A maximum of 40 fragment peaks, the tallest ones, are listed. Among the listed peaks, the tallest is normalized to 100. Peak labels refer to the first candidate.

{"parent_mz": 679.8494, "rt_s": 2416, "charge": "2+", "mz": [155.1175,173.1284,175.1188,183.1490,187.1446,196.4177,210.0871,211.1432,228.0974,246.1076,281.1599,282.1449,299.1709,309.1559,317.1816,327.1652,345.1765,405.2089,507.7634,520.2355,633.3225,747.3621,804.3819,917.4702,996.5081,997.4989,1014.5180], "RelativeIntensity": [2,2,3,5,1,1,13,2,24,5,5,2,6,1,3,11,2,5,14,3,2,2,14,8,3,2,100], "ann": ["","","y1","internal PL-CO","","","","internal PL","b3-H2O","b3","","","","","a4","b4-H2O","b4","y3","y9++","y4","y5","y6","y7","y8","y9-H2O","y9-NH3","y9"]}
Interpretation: GSTVPLGNLDTER
Confidence in the match: 99%
PTMs: none
Molecular formula: C56H95N17O22
Intensity explained: 86%
Protein match: Sodium/hydrogen exchanger (SMACR_01888, A0A8S8ZZM9)
Protein positions: 496-508
Observed mass: 1357.684 Da

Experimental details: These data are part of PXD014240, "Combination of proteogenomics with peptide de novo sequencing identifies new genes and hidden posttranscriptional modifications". The sample was sourced from Sordaria macrospora. Sample conditions: strain: R19027 (wild type); genotype: wild type; genome: PRJNA391581; material: mycelium; time: 7 days; medium: BMM liquid medium; method: trypsin digestion, pH 8. Protein digestion was performed with trypsin.